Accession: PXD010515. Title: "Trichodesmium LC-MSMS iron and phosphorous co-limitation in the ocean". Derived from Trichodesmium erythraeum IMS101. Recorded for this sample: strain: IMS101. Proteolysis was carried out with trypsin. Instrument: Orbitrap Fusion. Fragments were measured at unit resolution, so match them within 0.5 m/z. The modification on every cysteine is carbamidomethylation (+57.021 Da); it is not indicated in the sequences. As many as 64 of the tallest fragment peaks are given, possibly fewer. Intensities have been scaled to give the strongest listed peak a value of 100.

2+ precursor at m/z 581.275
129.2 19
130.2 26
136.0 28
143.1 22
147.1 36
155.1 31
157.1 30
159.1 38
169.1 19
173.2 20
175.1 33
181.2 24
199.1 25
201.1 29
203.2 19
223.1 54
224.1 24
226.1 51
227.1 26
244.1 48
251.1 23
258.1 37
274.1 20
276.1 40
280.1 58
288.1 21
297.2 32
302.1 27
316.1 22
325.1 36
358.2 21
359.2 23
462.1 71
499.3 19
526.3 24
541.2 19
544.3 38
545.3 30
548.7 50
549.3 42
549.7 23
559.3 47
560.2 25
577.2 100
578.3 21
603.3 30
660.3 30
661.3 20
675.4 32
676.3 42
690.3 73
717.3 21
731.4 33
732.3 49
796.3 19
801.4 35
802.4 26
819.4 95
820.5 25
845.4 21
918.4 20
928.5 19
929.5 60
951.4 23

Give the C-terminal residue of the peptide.
Lysine (K).

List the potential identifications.
ENVEIDWEK
Probability: 99%

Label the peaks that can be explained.
| m/z | ion |
|---|---|
| 147.1 | y1 |
| 159.1 | Imm-W |
| 226.1 | b2-18 |
| 244.1 | b2 |
| 276.1 | y2 |
| 325.1 | b3-18 |
| 462.1 | y3 |
| 577.2 | y4 |
| 578.3 | y4 iso1 |
| 690.3 | y5 |
| 819.4 | y6 |
| 820.5 | y6 iso1 |
| 918.4 | y7 |

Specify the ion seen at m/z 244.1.
For m/z 244.1, the assignment is b2: the first 2 residues (EN), charge 1+.

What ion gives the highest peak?
m/z 577.2 corresponds to y4, i.e. the last 4 residues (DWEK), charge 1+.

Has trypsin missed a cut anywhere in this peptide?
No, none.